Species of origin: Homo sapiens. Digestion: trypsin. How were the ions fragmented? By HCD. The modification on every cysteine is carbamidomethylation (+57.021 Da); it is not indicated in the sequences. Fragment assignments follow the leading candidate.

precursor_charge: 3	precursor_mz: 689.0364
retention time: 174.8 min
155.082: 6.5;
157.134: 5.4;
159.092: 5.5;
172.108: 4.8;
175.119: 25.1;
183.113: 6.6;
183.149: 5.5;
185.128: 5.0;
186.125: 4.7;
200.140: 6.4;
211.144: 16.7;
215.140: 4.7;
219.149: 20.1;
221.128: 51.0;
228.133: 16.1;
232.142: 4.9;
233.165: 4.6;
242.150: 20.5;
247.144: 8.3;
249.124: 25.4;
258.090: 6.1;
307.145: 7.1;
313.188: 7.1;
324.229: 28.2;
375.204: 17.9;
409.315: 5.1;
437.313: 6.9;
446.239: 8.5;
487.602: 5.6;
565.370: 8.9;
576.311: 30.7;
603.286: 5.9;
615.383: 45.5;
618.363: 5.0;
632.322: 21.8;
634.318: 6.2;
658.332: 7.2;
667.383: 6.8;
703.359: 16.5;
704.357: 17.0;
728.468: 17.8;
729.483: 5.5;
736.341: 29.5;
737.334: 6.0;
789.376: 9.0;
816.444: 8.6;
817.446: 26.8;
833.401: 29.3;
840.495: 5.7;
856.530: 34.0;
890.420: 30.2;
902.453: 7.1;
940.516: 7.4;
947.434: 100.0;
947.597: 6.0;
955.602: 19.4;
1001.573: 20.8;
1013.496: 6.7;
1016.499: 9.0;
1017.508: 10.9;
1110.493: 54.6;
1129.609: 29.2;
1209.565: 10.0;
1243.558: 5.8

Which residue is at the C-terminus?
Arginine, R.

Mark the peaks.
y1 = 175.119 | y5 = 576.311 | y6 = 736.341 | y7 = 833.401 | y8 = 890.420 | y9 = 947.434 | y10 = 1110.493 | y11 = 1209.565 | b5 = 615.383 | b6 = 728.468 | b7 = 856.530 | b8 = 955.602 | y3-H2O^2 = 172.108 | int GP = 155.082 | int PL-CO = 183.149 | int QV-CO = 200.140 | int PL = 211.144 | int QV = 228.133 | int IQ = 242.150 | int PC = 258.090 | int PLL = 324.229 | int PLLI = 437.313 | int PLLIQ = 565.370

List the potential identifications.
KYPLLIQVYGGPCSQSVR
Assignment confidence: 0.99

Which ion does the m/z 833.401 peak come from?
The peak at m/z 833.401 belongs to y7, i.e. the last 7 residues (PCSQSVR), charge 1+.

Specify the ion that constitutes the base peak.
The peak at m/z 947.434 is y9: the last 9 residues (GGPCSQSVR), charge 1+.